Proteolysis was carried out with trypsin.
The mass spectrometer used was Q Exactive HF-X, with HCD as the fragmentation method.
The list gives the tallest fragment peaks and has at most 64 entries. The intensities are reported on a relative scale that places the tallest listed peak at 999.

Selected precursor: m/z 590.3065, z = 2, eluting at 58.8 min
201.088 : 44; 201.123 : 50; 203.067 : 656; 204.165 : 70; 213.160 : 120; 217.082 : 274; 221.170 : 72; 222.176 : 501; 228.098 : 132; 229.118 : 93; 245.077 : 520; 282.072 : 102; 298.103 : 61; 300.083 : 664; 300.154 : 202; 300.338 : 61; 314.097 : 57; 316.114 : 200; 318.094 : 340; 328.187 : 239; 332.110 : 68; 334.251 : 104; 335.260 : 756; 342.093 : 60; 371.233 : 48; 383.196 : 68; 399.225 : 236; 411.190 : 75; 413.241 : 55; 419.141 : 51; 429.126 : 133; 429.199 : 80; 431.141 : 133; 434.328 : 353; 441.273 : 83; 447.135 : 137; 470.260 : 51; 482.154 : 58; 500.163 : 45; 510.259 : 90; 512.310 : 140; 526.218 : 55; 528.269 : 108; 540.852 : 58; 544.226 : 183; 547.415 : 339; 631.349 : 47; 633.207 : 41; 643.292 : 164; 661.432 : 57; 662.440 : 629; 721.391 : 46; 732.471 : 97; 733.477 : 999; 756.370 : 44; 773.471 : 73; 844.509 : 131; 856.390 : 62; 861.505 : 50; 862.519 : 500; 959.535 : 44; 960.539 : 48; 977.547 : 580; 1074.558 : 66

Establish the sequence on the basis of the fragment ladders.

Precursor m/z 590.3065 at 2+ works out to 1178.598 Da neutral mass.

In the y series, reading runs from the C-terminus and begins at water plus a proton (19.018):
y? 222.176: +203.158 = unidentified residues
y? 335.260: +113.084 = L/I
y? 434.328: +99.068 = V
y? 547.415: +113.087 = L/I
y? 662.440: +115.025 = D
y? 733.477: +71.037 = A
y? 862.519: +129.042 = E
y? 977.547: +115.028 = D
From the final y ion to the whole peptide (MH+): 202.06 = maybe A + M, or D + S; order not shown

In the b series, reading runs from the N-terminus and begins at a proton (1.007):
b2 203.067: +202.060 = maybe A + M, or D + S; order not shown
b3 318.094: +115.027 = D
b4 447.135: +129.041 = E
b? 633.207: +186.072 = maybe W, or A + D, or E + G; order not shown

Partial sequence: [gap 202.060]DEADLVL[gap 203.158]. Each L may be isoleucine.

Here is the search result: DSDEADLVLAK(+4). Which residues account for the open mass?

202.060: DS, 202.059 by calculation
203.158: AK(+4), 203.157 by calculation
Its calculated mass is 1178.597 Da, and the precursor gives 1178.598.

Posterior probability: 0.99
Annotation:
201.088	internal EA
201.123	internal DL-CO
203.067	b2
204.165	y2-H2O
213.160	internal LV
217.082	internal DE-CO
222.176	y2
229.118	internal DL
245.077	internal DE
298.103	internal DEA-H2O
300.083	b3-H2O
300.154	internal ADL
314.097	internal SDE-H2O
316.114	internal DEA
318.094	b3
328.187	internal DLV
332.110	internal SDE
335.260	y3
399.225	internal ADLV
419.141	a4
429.126	b4-H2O
429.199	internal EADL
431.141	internal DEAD
434.328	y4
441.273	internal DLVL
447.135	b4
500.163	b5-H2O
547.415	y5
633.207	b6
662.440	y6
733.477	y7
844.509	y8-H2O
862.519	y8
959.535	y9-H2O
960.539	y9-H2O isotope
977.547	y9